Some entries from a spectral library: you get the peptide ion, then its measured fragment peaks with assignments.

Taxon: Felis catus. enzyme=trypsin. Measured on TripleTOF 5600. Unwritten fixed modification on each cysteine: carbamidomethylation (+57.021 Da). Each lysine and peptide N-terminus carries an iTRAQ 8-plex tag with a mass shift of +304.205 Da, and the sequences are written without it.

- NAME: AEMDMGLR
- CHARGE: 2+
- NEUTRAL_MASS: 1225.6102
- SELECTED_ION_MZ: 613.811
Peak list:
141.10   7%
143.10   6%
147.11   6%
158.09   9% [y1-17]
175.12   29% [y1]
201.18   25%
203.18   8%
219.19   9%
271.18   6% [y2-17]
304.23   5%
305.21   5% [tag ion]
328.20   7% [y3-17]
376.25   26% [b1]
459.24   7% [y4-17]
476.27   87% [y4]
505.29   15% [b2]
591.29   8% [y5]
635.35   6%
636.33   6% [b3]
722.33   14% [y6]
722.36   5%
751.36   46% [b4]
851.37   22% [y7]
851.41   8%
882.40   5% [b5]
922.42   100%
922.49   7%
923.45   6%
939.42   16% [b6]
1008.42   13%
1008.45   10%
1008.48   5%
1080.51   11%
1080.54   8%
1082.53   16%
1084.51   10%
1084.55   8%
1086.50   6%
1086.53   9%
1086.55   11%
Conf.: firm, 99%

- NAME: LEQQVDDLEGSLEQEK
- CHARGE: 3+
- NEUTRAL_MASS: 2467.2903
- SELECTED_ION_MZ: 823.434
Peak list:
139.09   19%
201.18   29%
205.19   22%
219.20   19%
240.10   26%
243.13   29%
305.21   51% [tag ion]
388.28   30%
418.29   89% [b1]
451.30   77%
451.32   45% [y1]
488.25   17%
547.31   22%
547.33   33% [b2]
580.35   37% [y2]
600.31   19%
671.39   23%
675.37   39%
675.41   42%
682.39   26%
690.39   39%
692.40   42%
708.42   51% [y3]
775.46   19% [a4]
803.45   100% [b4]
803.50   35%
837.43   20%
837.48   32%
838.45   48%
901.48   19%
902.53   29% [b5]
929.47   20%
1017.51   19% [y15-17^2]
1017.57   32% [b6]
1094.58   26% [y7]
1132.54   49%
1132.58   84% [b7]
1132.61   45%
1132.65   22%
1245.65   43% [b8]
Conf.: firm, 99%

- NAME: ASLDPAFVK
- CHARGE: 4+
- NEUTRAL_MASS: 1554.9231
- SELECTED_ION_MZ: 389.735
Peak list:
103.05   14%
129.10   11%
141.10   36%
143.10   20%
145.11   18%
147.11   12%
153.11   75%
169.10   49%
173.13   26%
185.09   12%
188.15   16%
196.06   11%
201.12   13%
201.18   68%
203.18   30%
205.19   31%
213.09   12%
219.15   11%
219.19   28%
221.20   11%
223.20   12%
229.12   11%
284.12   11% [DPA internal]
304.23   17%
305.21   18%
316.16   28% [PAF internal]
348.25   11% [a1]
376.25   100% [b1]
435.28   12% [a2]
445.27   60% [b2-18]
451.29   15%
451.32   80% [y1]
463.28   64% [b2]
550.39   12% [y2]
576.36   13% [b3]
576.38   11%
691.36   27%
691.39   77% [b4]
691.42   20%
692.39   13%
Conf.: firm, 99%

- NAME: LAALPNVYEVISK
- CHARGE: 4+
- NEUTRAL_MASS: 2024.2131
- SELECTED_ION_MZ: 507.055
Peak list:
136.08   35% [imm. Y]
141.09   9%
143.10   14%
145.11   9%
167.08   9%
183.15   9%
184.10   12%
201.18   28%
203.19   18%
205.19   10%
212.10   67%
219.19   23%
283.18   11%
293.12   9%
305.21   19%
311.17   22% [PNV internal]
390.30   13% [a1]
413.21   10%
418.27   9%
418.29   57% [b1]
451.31   24%
451.32   15% [y1]
451.34   12%
461.34   13% [a2]
489.33   78% [b2]
489.35   33%
532.37   11% [a3]
538.34   43% [y2]
538.36   23%
560.37   100% [b3]
561.38   11%
603.28   9% [PNVYE internal]
645.46   9% [a4]
651.44   16% [y3]
673.45   53% [b4]
674.43   11%
884.50   11%
884.54   11% [b6]
884.57   20%
983.60   13% [b7]
Conf.: firm, 99%

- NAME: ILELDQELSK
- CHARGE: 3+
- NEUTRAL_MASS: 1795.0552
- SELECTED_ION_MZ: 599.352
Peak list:
136.08   12%
141.09   11%
143.10   12%
143.11   15%
145.10   17%
147.11   10%
201.18   32%
203.18   19%
205.19   12%
219.19   26%
221.19   17%
223.20   13%
258.11   10%
305.21   31% [tag ion]
390.29   8% [a1]
404.29   10%
418.29   100% [b1]
451.31   75% [y1]
475.31   10%
531.36   12%
531.38   27% [b2]
538.34   40%
538.36   38% [y2]
538.37   9%
589.34   13%
589.37   9%
614.39   9%
632.42   11% [a3]
651.43   25% [y3]
660.41   58% [b3]
660.44   19%
757.44   9%
768.43   9%
773.50   10% [b4]
775.44   9%
780.48   10% [y4]
888.49   9%
888.51   11%
888.54   27% [b5]
905.56   9%
Conf.: firm, 99%